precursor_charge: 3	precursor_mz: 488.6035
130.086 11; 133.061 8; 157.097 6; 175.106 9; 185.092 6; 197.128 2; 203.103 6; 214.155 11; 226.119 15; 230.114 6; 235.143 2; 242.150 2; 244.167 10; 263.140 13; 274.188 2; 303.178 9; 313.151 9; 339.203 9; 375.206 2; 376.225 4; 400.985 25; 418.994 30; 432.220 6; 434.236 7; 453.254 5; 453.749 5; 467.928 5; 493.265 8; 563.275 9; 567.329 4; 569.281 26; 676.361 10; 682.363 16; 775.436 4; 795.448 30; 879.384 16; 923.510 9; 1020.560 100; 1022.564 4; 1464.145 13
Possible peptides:
1. TTQIPQLIHEQR: very strong
Chemical formula: C63H106N20O20; Calculated monoisotopic mass: 1462.7892 Da; Intensity explained: 59%; Backbone bonds with an ion: 9 of 11; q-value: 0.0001; Residues the ladder does not order: Q11-R12
Explained peaks: a2 (175.106), b2-H2O (185.092), b2 (203.103), QI-CO internal (214.155), PQ internal (226.119), TQ internal (230.114), QI internal (242.150), y2 (303.178), b3-H2O (313.151), QIP internal (339.203), y3 (432.220), y7-H2O++ (453.254), y7-NH3++ (453.749), y9++ (567.329), y4 (569.281), y5 (682.363), y6 (795.448), y7 (923.510), y8 (1020.560)

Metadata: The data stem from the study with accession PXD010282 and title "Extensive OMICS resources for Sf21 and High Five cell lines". The study covers Spodoptera frugiperda and Trichoplusia ni. Recorded for this sample: strain: High Five; material: cells; extract: tryptic peptides, high pH reversed-phase prefractionated; method: MaxQuant Andromeda peak list, HCD FTMS. The proteins were cleaved with trypsin. Peaks come from MaxQuant's processed lists, in which most multiply charged fragments are given as 1+.